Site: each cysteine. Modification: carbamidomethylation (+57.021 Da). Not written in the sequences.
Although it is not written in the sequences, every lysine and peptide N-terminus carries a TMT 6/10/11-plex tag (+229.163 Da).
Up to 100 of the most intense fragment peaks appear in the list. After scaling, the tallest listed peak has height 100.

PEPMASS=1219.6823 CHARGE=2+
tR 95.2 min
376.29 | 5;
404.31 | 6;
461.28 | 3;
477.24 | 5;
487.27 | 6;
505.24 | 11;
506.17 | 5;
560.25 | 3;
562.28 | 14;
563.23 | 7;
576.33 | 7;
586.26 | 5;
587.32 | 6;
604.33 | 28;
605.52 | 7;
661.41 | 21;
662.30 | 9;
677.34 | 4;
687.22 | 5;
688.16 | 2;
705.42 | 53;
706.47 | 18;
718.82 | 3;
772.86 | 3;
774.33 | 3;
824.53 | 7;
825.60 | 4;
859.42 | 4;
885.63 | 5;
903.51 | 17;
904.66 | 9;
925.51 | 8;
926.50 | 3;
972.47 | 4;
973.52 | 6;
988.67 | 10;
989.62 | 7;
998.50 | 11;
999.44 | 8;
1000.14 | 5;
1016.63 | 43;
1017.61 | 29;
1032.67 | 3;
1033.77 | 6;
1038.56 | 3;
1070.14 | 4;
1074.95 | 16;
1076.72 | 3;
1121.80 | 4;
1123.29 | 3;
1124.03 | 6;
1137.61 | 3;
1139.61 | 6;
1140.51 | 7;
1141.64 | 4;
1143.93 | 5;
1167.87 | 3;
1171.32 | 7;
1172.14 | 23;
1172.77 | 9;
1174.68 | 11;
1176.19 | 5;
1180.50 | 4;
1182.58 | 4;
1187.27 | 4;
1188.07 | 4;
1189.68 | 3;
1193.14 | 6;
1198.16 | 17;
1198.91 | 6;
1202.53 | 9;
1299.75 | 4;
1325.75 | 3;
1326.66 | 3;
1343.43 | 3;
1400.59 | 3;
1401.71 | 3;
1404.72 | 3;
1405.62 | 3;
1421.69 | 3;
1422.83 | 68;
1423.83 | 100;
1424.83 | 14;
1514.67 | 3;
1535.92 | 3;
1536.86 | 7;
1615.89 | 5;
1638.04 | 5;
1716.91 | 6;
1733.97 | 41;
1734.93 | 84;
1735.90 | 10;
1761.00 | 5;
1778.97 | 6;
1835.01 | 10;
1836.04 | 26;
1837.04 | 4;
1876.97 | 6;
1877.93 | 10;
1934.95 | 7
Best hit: SSTVTPTLPGETLTYVWK, 0.99
Modifications: only the fixed ones; Calculated monoisotopic mass: 2437.3510 Da; Protein: Ceruloplasmin (CP, P00450); Organism: Homo sapiens; Observed mass: 2437.350 Da; Cleavage: one end was not made by the enzyme; Residues the ladder does not order: S1-S2, P6-T7, G10-E11, W17-K18
Fragment annotation: 404.31 b2, 477.24 a3, 487.27 b3-H2O, 505.24 b3, 562.28 y2, 576.33 a4, 586.26 b4-H2O, 604.33 b4, 605.52 b4+i, 661.41 y3, 662.30 y3+i, 677.34 a5, 705.42 b5, 706.47 b5+i, 824.53 y4, 825.60 y4+i, 885.63 b7-H2O, 903.51 b7, 904.66 b7+i, 925.51 y5, 926.50 y5+i, 988.67 a8, 998.50 b8-H2O, 999.44 b8-H2O+i, 1016.63 b8, 1017.61 b8+i, 1038.56 y6, 1139.61 y7, 1299.75 b11, 1325.75 y9, 1326.66 y9+i, 1404.72 y10-H2O, 1422.83 y10, 1535.92 y11, 1716.91 y13-NH3, 1733.97 y13, 1835.01 y14, 1876.97 b16

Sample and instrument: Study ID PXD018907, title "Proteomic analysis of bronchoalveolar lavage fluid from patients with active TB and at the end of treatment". The sample derives from Homo sapiens. Sample conditions: material: bronchoalveolar lavage fluid supernatant; mixed groups: active TB pretreatment and end of treatment in one TMT set; extract: albumin and IgG depleted, C18 StageTip fractionated peptides; fraction: fraction 8. Proteolytic enzyme: trypsin. Acquisition details: instrument Orbitrap Fusion Lumos, fragmentation CID. Fragment m/z values are accurate only to about 0.5.